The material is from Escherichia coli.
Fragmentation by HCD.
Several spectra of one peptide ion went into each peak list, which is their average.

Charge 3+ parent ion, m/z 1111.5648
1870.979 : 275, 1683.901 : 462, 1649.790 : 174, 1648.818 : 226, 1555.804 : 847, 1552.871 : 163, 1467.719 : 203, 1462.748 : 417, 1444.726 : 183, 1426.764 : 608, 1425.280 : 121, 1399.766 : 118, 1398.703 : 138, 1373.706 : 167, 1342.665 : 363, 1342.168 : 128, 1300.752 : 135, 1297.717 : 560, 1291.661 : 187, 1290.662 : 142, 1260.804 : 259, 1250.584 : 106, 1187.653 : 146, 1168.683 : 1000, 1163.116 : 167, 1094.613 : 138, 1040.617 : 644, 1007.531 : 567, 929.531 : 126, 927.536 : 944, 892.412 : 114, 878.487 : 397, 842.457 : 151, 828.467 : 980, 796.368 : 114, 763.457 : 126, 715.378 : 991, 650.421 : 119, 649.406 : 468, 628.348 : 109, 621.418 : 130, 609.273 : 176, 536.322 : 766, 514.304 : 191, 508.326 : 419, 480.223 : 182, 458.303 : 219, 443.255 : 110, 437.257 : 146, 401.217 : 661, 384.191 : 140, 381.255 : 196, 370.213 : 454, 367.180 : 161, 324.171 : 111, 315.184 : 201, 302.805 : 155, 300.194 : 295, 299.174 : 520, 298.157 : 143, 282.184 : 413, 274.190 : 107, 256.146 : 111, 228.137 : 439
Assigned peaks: 401.217 y3 | 514.304 y4 | 628.348 y5 | 715.378 y6 | 828.467 y7 | 927.536 y8 | 1040.617 y9 | 1168.683 y11 | 1297.717 y12 | 1426.764 y13 | 1555.804 y14 | 1683.901 y15 | 842.457 y15^2 | 1163.116 y20^2 | 1342.665 y23^2 | 1467.719 y25^2 | 300.194 b3 | 536.322 b5 | 649.406 b6 | 1291.661 b11 | 1649.790 b14 | 384.191 y3-NH3 | 1094.613 y10-NH3 | 282.184 b3-H2O | 381.255 b4-H2O | 508.326 a5 | 621.418 a6 | 228.137 int NL | 315.184 int WK | 324.171 int SVH | 437.257 int SVHI
What it could be:
1) LVSVHIN[Deamidated]DEPWTAWKEEEGALVISNLPER, probability 99%
Theoretical neutral mass: 3331.6725 Da
Share of listed intensity explained: 66%
From protein: Aminopeptidase N (pepN, P04825)
Residues whose order the peaks leave open: L1-S3, N7-E9, P10-W11, T12-W14, G19-A20, P27-R29